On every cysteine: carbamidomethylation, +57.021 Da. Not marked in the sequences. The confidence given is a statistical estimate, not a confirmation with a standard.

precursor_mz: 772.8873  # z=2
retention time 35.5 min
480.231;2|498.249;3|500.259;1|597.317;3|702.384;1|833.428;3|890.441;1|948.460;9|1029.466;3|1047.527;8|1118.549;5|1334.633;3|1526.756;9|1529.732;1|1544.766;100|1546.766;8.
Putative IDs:
1. PLDTAVDMGQWLAK (high, 90%)
Calculated monoisotopic mass: 1543.7705 Da
Precursor mass error: -6.7 ppm
Explained intensity: 84%
Bonds covered: 6 of 13
Source protein: adenosine kinase (PDIGIT_LOCUS9495, A0A9W4XSX1)
Location: 386-399
Species: Periconia digitata
Ions assigned: 498.249: b5, 597.317: b6, 702.384: y6, 833.428: y7, 948.460: y8, 1047.527: y9, 1118.549: y10, 1334.633: y12, 1544.766: parent

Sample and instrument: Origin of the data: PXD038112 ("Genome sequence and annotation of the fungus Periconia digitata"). The biological source of the sample is Periconia digitata. Recorded for this sample: strain: Y3 (CNCM I-4278); material: mycelium. The protease here was trypsin. What were the spectra measured on? timsTOF Pro.